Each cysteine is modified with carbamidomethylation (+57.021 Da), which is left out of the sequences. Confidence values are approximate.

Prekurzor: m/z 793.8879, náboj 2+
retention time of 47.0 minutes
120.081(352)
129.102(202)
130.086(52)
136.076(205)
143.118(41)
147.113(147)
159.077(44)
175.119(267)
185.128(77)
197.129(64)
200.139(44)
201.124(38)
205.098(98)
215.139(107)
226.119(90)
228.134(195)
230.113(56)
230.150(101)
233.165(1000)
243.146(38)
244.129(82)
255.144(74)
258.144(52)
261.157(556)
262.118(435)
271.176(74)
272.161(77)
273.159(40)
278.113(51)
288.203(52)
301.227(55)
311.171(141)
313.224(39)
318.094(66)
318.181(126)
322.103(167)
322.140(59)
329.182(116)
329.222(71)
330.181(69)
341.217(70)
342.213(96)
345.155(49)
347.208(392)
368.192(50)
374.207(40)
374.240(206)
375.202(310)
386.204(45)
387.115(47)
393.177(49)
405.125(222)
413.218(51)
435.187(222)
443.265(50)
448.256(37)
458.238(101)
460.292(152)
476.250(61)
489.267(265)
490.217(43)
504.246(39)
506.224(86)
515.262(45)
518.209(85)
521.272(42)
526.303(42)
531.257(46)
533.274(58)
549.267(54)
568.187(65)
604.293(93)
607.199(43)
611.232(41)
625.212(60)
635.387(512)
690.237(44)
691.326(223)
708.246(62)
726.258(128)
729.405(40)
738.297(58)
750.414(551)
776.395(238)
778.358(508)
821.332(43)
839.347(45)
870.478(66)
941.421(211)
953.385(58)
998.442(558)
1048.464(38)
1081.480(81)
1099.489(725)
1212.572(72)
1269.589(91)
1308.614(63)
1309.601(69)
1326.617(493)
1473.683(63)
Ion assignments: 147.113 = y1, 374.240 = y3, 489.267 = y4, 604.293 = y5, 691.326 = y6, 778.358 = y7, 941.421 = y8, 998.442 = y9, 1099.489 = y10, 1212.572 = y11, 1269.589 = y12, 1473.683 = y14, 261.157 = b2, 318.181 = b3, 375.202 = b4, 1326.617 = b13, 129.102 = y1-18, 130.086 = y1-17, 244.129 = y2-17, 1081.480 = y10-18, 1309.601 = y13-17, 243.146 = b2-18, 1308.614 = b13-18, 233.165 = a2, 347.208 = a4, 159.077 = int(TG), 197.129 = int(LT-18), 200.139 = int(IN-28), 205.098 = int(FG), 215.139 = int(LT), 228.134 = int(IN), 262.118 = int(FGG), 272.161 = int(GLT), 318.094 = int(SDD), 322.140 = int(TGY), 329.182 = int(GGLT), 405.125 = int(SSDD), 120.081 = immonium F, 136.076 = immonium Y
Possible peptides:
1) IFGGLTGYSSDDINK (99%)
PTMs: none
Backbone bonds with an ion: 14 of 14
Organism: Homo sapiens
Observed mass: 1585.761 Da
Stretches of unproven order: none

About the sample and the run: Sample from Homo sapiens. Conditions of this sample: clinical group: histologically normal; time: adult; material: monocytes; extract: basic reversed-phase peptide fractionation; method: basic reversed-phase fractionation, LTQ Orbitrap Elite; fraction: 16. Method used for fragmentation: HCD.